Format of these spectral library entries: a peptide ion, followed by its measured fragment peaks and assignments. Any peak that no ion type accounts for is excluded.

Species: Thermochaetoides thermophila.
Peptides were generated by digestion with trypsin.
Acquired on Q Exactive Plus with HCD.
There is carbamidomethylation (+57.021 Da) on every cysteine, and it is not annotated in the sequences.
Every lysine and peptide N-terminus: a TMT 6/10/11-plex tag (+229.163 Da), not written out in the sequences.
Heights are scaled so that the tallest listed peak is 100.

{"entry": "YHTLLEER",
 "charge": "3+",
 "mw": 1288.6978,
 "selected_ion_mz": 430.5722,
 "peakList": [[546.287, 100, "y(4)"], [393.232, 61, "b(1)"], [530.291, 59, "b(2)"], [304.160, 50, "y(2)"], [659.371, 47, "y(5)"], [110.071, 43, "imm(H)"], [265.649, 40, "b(2)++"], [433.203, 38, "y(3)"], [175.118, 36, "y(1)"], [230.169, 35, "intact tag"], [307.167, 32, "b(3)-H2O++"], [424.569, 27, "prec-H2O+++"], [316.172, 26, "b(3)++"], [365.237, 23, "a(1)"], [187.144, 20, "internal TL-CO"], [760.418, 19, "y(6)"], [502.296, 19, "a(2)"], [631.338, 14, "b(3)"], [613.328, 11, "b(3)-H2O"], [363.710, 10, "b(4)-H2O++"], [158.092, 9, "y(1)-NH3"], [287.134, 8, "y(2)-NH3"], [415.193, 7, "y(3)-H2O"], [215.138, 7, "internal TL"], [243.133, 5, "internal LE"], [440.236, 5, "y(7)-H2O++"], [136.075, 4, "imm(Y)"], [742.407, 4, "y(6)-H2O"], [416.175, 4, "y(3)-NH3"], [112.087, 4, "imm(R-NH3)"], [603.345, 4, "a(3)"], [744.421, 3, "b(4)"], [259.092, 3, "internal EE"]]}
Confidence: 99%

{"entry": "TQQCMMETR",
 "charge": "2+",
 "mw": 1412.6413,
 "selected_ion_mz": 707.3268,
 "peakList": [[276.166, 100, "y(2)"], [230.169, 84, "intact tag"], [1138.485, 83, "b(7)"], [878.404, 54, "b(5)"], [175.118, 49, "y(1)"], [747.365, 40, "b(4)"], [1083.435, 37, "y(8)"], [1009.445, 37, "b(6)"], [698.817, 32, "prec-NH3++"], [955.376, 26, "y(7)"], [331.217, 20, "b(1)"], [459.274, 20, "b(2)"], [827.318, 19, "y(6)"], [259.139, 18, "y(2)-NH3"], [698.321, 18, "prec-H2O++"], [587.333, 17, "b(3)"], [1110.489, 16, "a(7)"], [158.092, 15, "y(1)-NH3"], [104.053, 12, "imm(M)"], [981.454, 12, "a(6)"], [303.222, 11, "a(1)"], [850.408, 11, "a(5)"], [536.248, 11, "y(4)"], [719.370, 10, "a(4)"]]}
Confidence: 99%